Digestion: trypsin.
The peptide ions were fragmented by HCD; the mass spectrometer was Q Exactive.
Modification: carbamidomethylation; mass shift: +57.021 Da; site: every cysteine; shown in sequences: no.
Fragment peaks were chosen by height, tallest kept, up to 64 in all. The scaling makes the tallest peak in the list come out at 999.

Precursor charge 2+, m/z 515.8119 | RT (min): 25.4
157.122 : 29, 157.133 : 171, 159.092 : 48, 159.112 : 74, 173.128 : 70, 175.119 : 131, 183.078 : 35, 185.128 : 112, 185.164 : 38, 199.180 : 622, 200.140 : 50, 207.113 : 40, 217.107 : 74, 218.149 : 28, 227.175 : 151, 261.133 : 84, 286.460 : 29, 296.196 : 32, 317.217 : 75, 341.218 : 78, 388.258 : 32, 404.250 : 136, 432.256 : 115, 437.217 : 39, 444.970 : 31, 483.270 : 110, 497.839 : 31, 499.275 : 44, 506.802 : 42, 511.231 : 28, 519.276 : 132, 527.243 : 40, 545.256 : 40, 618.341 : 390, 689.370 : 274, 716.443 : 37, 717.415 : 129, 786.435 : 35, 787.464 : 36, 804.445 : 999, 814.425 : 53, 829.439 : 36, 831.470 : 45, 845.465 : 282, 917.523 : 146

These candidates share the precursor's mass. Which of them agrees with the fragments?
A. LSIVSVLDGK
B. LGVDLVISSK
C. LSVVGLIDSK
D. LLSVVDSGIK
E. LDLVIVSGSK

D: LLSVVDSGIK. How many b and y ions does each candidate match? 3 for A, 1 for B, 1 for C, 8 for D and 1 for E.

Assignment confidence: confident
Annotated peaks: a2 199.180; b2 227.175; b3-H2O 296.196; y3 317.217; y4 404.250; precursor-H2O++ 506.802; y5 519.276; y6 618.341; y7 717.415; y8-H2O 786.435; y8 804.445; y9 917.523